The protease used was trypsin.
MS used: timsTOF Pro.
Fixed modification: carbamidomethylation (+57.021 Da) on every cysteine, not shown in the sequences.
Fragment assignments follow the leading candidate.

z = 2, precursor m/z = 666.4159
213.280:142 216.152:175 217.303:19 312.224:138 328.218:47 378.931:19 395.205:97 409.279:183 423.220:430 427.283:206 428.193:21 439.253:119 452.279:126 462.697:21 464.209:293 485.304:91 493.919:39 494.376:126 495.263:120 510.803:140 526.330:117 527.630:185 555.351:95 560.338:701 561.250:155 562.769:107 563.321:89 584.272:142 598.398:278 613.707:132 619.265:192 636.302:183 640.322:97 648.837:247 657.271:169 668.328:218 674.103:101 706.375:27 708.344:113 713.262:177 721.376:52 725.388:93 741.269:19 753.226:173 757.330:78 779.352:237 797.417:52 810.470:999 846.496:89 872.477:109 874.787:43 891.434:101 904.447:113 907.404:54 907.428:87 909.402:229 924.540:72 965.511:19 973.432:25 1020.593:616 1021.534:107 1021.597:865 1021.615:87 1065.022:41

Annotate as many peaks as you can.
485.304 [y4], 598.398 [y5], 810.470 [y7], 1020.593 [y9], 510.803 [y9++], 560.338 [y10++], 312.224 [b3], 409.279 [b4], 423.220 [int. PIPD], 439.253 [int. IPDI]

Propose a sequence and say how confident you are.
IVVPIPDIPQLK
Confidence: near certain
Close rivals: none found

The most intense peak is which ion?
The peak at m/z 810.470 is y7: the last 7 residues (PDIPQLK), charge 1+.

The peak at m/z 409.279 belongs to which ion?
Ion b4 is the peak at m/z 409.279: the first 4 residues (IVVP), charge 1+.